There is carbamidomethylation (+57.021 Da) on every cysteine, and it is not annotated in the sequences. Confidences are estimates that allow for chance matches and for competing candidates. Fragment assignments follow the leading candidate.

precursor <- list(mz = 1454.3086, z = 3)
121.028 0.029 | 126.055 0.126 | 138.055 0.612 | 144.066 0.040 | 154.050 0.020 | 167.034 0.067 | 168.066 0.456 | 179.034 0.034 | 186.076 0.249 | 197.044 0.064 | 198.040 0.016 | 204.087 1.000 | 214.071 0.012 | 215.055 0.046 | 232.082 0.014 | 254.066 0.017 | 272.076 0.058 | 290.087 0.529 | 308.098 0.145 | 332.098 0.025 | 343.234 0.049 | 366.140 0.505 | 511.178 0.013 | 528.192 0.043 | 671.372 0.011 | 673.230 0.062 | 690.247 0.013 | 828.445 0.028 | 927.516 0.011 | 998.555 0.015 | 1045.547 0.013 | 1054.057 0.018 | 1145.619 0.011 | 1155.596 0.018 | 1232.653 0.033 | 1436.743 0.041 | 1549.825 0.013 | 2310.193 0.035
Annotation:
* 138.055 = oxonium HexNAc fragment
* 144.066 = oxonium HexNAc fragment
* 168.066 = oxonium HexNAc-2H2O
* 186.076 = oxonium HexNAc-H2O
* 204.087 = oxonium HexNAc
* 290.087 = oxonium NeuGc-H2O
* 308.098 = oxonium NeuGc
* 343.234 = y3
* 366.140 = oxonium HexHexNAc
* 528.192 = oxonium Hex2HexNAc
* 671.372 = b6
* 828.445 = y7
* 927.516 = y8
* 998.555 = y9
* 1054.057 = Y0^2+
* 1145.619 = y10
* 1155.596 = Y1^2+
* 1232.653 = y11
* 1436.743 = y13
* 1549.825 = y14
* 2310.193 = Y1
Peptide call: LTN(+2253.78)QTLGFSFAVEQDIPVK
Conf.: 90%
Mods: an N-glycan of composition HexNAc4Hex7NeuGc1 on N3
Monoisotopic mass: 4359.8773 Da
Precursor mass error: +6.1 ppm
Explained intensity: 86%
Backbone bonds with an ion: 8 of 18
Protein: Pregnancy zone protein (Pzp, Q61838)
Position in protein: 1441-1459
Protein's organism: Mus musculus
Precursor neutral mass: 4359.904 Da

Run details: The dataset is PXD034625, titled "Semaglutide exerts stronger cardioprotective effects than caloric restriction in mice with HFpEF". Sampled organism(s): Mus musculus. Conditions of this sample: material: blood plasma. The proteins underwent trypsin digestion. Fragmented using HCD.